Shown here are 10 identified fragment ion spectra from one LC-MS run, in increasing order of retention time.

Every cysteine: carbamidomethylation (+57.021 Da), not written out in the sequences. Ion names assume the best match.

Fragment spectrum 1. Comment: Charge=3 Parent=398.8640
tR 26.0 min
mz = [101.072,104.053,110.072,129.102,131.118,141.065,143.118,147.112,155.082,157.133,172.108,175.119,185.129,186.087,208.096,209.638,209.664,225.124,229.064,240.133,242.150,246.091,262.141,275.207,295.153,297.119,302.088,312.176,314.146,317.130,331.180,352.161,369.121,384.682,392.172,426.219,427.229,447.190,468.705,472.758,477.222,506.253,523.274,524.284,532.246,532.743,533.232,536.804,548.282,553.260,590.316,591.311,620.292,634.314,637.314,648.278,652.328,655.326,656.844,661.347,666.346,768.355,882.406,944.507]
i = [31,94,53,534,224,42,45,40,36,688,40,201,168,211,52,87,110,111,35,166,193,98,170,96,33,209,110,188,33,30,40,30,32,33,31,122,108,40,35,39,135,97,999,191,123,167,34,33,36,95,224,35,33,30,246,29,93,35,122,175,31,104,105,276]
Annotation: {"y1": 175.119, "y2": 312.176, "y3": 426.219, "y4": 523.274, "y4²⁺": 262.141, "y5": 637.314, "y6": 768.355, "y6²⁺": 384.682, "y7": 882.406, "y8²⁺": 477.222, "b2": 242.150, "b4": 427.229, "y2-NH3": 295.153, "y4-NH3": 506.253, "y5-NH3": 620.292, "y8-NH3²⁺": 468.705, "y9-NH3²⁺": 532.743, "b2-NH3": 225.124, "internal QAN": 314.146, "immonium Q": 101.072, "immonium M": 104.053, "immonium H": 110.072}
Interpretation: IQANMNPNHR [secure]
Matched intensity: 41% | Observed mass: 1193.570 Da

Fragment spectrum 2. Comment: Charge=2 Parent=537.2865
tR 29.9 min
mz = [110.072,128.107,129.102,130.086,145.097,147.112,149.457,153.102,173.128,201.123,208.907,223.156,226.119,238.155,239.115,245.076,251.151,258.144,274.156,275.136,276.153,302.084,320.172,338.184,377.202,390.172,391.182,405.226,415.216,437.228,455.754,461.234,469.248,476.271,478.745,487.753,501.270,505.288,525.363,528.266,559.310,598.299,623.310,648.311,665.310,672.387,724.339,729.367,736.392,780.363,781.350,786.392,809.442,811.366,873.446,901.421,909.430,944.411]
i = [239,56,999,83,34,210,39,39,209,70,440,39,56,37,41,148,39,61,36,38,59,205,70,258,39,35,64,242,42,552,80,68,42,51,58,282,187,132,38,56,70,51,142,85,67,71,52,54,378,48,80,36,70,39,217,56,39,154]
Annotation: {"y1": 147.112, "y2": 276.153, "y3": 377.202, "y4": 476.271, "y5": 623.310, "y6": 736.392, "y7": 873.446, "y7²⁺": 437.228, "y8²⁺": 487.753, "b2": 201.123, "b3": 338.184, "b5": 598.299, "y1-H2O": 129.102, "y1-NH3": 130.086, "y2-H2O": 258.144, "y5-CH4SO": 559.310, "y6-CH4SO": 672.387, "y7-CH4SO²⁺": 405.226, "y8-CH4SO²⁺": 455.754, "y8-H2O²⁺": 478.745, "b3-H2O": 320.172, "a2": 173.128, "precursor-CH4SO²⁺": 505.288, "internal HL-CO": 223.156, "internal TH": 239.115, "internal HL": 251.151, "immonium H": 110.072}
Interpretation: VTHLM[+15.9949]VTEK [secure]
Matched intensity: 66% | Species: Liquorilactobacillus hordei | Observed mass: 1072.558 Da

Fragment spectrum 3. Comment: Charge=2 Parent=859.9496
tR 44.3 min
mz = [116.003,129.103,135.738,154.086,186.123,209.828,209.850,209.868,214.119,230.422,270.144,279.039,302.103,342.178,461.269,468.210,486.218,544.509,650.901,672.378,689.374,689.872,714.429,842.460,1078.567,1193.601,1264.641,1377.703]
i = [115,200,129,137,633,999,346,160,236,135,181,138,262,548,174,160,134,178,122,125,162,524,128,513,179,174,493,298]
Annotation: {"y11": 1078.567, "y12": 1193.601, "y13": 1264.641, "y14²⁺": 689.374, "b2": 214.119, "b3": 342.178, "y1-H2O": 129.103, "a2": 186.123}
Interpretation: NVQLADGSTTVSGKVDK [probable]
Matched intensity: 35% | Observed mass: 1717.885 Da

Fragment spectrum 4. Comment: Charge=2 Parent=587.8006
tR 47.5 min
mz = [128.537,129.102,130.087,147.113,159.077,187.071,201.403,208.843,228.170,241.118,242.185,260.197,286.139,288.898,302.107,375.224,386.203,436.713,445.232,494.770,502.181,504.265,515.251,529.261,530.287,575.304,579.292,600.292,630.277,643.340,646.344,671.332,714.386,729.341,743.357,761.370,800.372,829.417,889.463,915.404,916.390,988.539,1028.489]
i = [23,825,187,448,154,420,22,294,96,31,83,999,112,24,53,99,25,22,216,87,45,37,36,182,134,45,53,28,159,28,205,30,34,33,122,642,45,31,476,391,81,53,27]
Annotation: {"y1": 147.113, "y2": 260.197, "y3": 375.224, "y4": 504.265, "y5": 575.304, "y6": 646.344, "y7": 761.370, "y8": 889.463, "y8²⁺": 445.232, "y9": 988.539, "y9²⁺": 494.770, "y10²⁺": 530.287, "b2": 187.071, "b3": 286.139, "b5": 529.261, "b6": 600.292, "b7": 671.332, "b8": 800.372, "b9": 915.404, "b10": 1028.489, "y1-H2O": 129.102, "y1-NH3": 130.087, "y2-H2O": 242.185, "y7-H2O": 743.357, "a2": 159.077, "a7": 643.340, "precursor-NH3²⁺": 579.292, "internal VK": 228.170, "internal KDAA": 386.203}
Interpretation: DAVKDAAEDLK [secure]
Matched intensity: 88% | Species: Liquorilactobacillus hordei | Observed mass: 1173.587 Da

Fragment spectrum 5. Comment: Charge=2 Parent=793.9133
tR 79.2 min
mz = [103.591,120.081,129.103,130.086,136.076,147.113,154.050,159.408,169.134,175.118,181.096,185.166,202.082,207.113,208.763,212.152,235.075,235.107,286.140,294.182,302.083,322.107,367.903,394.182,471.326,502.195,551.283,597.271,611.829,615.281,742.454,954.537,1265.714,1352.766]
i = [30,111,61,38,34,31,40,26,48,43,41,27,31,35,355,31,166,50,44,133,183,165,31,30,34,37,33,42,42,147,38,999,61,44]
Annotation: {"y1": 175.118, "y7": 742.454, "y9": 954.537, "y12": 1265.714, "y13": 1352.766, "b2": 235.075, "b3": 322.107, "b5-H2O": 502.195, "b6-H2O": 615.281, "internal SPT": 286.140}
Interpretation: SM[+15.9949]SPTIPDGANVLIR [probable]
Matched intensity: 53% | Species: Liquorilactobacillus hordei | Observed mass: 1585.812 Da

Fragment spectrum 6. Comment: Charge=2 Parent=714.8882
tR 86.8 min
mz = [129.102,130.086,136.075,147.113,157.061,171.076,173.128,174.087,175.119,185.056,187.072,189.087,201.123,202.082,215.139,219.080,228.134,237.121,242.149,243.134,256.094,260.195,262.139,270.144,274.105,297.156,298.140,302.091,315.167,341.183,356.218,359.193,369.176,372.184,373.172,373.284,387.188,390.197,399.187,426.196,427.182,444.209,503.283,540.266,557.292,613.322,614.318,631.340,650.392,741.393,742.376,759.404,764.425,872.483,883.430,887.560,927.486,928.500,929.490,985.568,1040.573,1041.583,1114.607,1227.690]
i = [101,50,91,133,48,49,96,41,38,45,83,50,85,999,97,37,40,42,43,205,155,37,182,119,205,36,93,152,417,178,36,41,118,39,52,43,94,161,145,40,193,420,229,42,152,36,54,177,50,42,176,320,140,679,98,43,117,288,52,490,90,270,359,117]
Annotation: {"y1": 147.113, "y2": 262.139, "y3": 390.197, "y4": 503.283, "y5": 631.340, "y6": 759.404, "y7": 872.483, "y8": 985.568, "y9": 1114.607, "y10": 1227.690, "b2": 202.082, "b3": 315.167, "b4": 444.209, "b5": 557.292, "y1-H2O": 129.102, "y1-NH3": 130.086, "y3-H2O": 372.184, "y3-NH3": 373.172, "y5-NH3": 614.318, "y6-H2O": 741.393, "y6-NH3": 742.376, "b2-NH3": 185.056, "b3-H2O": 297.156, "b3-NH3": 298.140, "b4-H2O": 426.196, "b4-NH3": 427.182, "b5-NH3": 540.266, "a2": 174.087, "internal LE-CO": 215.139, "internal NL": 228.134, "internal LQ": 242.149, "internal LE": 243.134, "internal LEI": 356.218}
Interpretation: SNLEILQQLQDK [secure]
Matched intensity: 67% | Species: Liquorilactobacillus hordei | Observed mass: 1427.762 Da

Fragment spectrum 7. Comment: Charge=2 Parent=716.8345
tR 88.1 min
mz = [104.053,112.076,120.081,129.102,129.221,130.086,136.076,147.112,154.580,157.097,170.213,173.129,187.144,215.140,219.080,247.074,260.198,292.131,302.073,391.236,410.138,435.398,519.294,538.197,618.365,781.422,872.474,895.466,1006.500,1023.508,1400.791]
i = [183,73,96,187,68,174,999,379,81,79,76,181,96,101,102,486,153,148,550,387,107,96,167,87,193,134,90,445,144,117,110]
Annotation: {"y1": 147.112, "y2": 260.198, "y3": 391.236, "y4": 519.294, "y5": 618.365, "y6": 781.422, "y7": 895.466, "b2": 247.074, "b3": 410.138, "b4": 538.197, "y1-H2O": 129.102, "y1-NH3": 130.086, "y8-NH3": 1006.500, "a2": 219.080, "internal YQ": 292.131, "immonium M": 104.053, "immonium Y": 136.076}
Interpretation: MDYQNYVQMLK [secure]
Matched intensity: 71% | Species: Liquorilactobacillus nagelii | Observed mass: 1431.654 Da

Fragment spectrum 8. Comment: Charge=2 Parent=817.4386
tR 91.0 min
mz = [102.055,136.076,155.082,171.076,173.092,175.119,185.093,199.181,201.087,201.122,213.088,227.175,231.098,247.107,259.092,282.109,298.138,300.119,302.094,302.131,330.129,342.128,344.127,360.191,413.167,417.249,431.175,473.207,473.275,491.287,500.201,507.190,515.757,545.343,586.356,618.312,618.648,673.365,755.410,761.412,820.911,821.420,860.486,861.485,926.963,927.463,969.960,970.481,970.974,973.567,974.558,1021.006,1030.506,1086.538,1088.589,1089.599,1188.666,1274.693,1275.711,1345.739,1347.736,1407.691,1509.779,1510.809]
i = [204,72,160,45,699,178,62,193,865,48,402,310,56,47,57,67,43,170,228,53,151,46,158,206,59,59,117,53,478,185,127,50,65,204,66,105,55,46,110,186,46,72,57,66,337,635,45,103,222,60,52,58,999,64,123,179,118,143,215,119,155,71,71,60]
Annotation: {"y1": 175.119, "y9": 1030.506, "y9²⁺": 515.757, "y12": 1407.691, "b2": 227.175, "b4": 491.287, "b4-H2O": 473.275, "b5-H2O": 586.356, "a2": 199.181, "immonium Y": 136.076}
Interpretation: LIYTIPNFQNPTGR [probable]
Matched intensity: 25% | Species: Liquorilactobacillus hordei | Observed mass: 1632.863 Da

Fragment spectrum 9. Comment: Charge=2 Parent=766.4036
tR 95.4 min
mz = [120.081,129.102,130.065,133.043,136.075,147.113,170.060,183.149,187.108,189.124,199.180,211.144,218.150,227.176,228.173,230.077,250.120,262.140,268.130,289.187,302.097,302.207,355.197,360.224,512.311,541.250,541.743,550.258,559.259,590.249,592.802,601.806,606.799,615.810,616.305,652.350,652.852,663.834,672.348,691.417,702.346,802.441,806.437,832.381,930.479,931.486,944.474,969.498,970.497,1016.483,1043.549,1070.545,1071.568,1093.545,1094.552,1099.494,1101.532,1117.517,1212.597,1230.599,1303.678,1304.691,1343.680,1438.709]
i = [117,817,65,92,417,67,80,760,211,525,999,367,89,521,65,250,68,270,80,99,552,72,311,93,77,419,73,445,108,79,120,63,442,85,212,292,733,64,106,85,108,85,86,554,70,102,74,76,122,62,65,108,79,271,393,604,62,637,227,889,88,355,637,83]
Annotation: {"y2": 189.124, "y3": 302.207, "b5": 616.305, "b7": 832.381, "b9": 1016.483, "b10": 1117.517, "b10²⁺": 559.259, "b11": 1230.599, "b11²⁺": 615.810, "b12": 1343.680, "b12²⁺": 672.348, "b10-H2O": 1099.494, "b10-H2O²⁺": 550.258, "b11-H2O": 1212.597, "b11-H2O²⁺": 606.799, "b12-NH3²⁺": 663.834, "internal PSTIL": 512.311, "internal PFETD": 590.249, "immonium F": 120.081}
Interpretation: KNPFETDPSTILIG [probable]
Matched intensity: 37% | Species: Liquorilactobacillus hordei | Observed mass: 1530.793 Da

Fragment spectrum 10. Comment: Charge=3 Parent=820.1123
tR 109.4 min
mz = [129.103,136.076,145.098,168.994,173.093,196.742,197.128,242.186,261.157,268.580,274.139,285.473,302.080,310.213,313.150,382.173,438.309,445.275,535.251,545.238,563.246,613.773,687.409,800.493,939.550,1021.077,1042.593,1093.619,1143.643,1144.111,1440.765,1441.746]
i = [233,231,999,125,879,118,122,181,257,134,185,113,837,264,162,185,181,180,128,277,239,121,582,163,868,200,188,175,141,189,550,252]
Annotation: {"y2": 261.157, "y4": 445.275, "y6": 687.409, "y7": 800.493, "y9": 1042.593, "y13": 1440.765, "y17²⁺": 939.550, "y18²⁺": 1021.077, "y21²⁺": 1143.643, "b2": 173.093, "b3": 274.139, "y1-H2O": 129.103, "b4-H2O": 313.150, "b6-H2O": 563.246, "a2": 145.098, "internal PV": 197.128, "internal LK": 242.186, "internal PVL": 310.213, "internal PVLK": 438.309, "immonium Y": 136.076}
Interpretation: TATGSYPVLKPDSVNQILEALNK [probable]
Matched intensity: 72% | Species: Liquorilactobacillus hordei | Observed mass: 2457.315 Da

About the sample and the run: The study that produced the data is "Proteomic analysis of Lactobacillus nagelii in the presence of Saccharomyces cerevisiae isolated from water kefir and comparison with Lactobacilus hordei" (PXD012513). The sample: organism: Liquorilactobacillus hordei; strain: TMW 1.1822; material: whole culture cells; treatment: none (single culture); time: 10 hour; medium: water kefir medium. The sample was digested using trypsin. Instrument and fragmentation method: Q Exactive HF, HCD.